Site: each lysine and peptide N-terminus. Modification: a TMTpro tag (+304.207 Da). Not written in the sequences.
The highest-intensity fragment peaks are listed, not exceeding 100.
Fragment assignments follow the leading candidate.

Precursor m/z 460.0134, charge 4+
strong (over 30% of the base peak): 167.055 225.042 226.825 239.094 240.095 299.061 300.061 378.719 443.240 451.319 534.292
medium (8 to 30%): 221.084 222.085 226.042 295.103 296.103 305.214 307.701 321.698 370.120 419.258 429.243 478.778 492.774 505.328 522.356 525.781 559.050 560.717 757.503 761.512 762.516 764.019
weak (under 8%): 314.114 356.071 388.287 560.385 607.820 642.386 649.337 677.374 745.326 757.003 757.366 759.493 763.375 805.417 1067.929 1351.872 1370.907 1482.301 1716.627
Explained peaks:
  443.240 b5++
  451.319 y1
  378.719 b4++
  534.292 b7-H2O++
  492.774 b6++
  522.356 y2
  505.328 b2
  321.698 b3++
  305.214 cleaved tag
  642.386 b3
  607.820 b8++
  649.337 b9-H2O++
Leading candidate: LSHNEVTETAK 99%
Modifications: only the fixed ones
Molecular formula: C67[13C]14H135N17[15N]4O26
Theoretical neutral mass: 1836.0238 Da
Error: +0.4 ppm
Share of listed intensity explained: 39%
Source protein: Purine nucleoside phosphorylase (pnp, Q6MGR6)
Position in protein: 253-263
Protein's organism: Bdellovibrio bacteriovorus
Residues the ladder does not order: L1-S2, T7-E8

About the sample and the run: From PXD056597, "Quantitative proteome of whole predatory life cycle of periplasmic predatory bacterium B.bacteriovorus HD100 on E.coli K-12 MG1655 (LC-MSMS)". The sample analysed here came from Bdellovibrio bacteriovorus HD100. The sample was digested using trypsin. Mass spectrometer used: Orbitrap Fusion Lumos.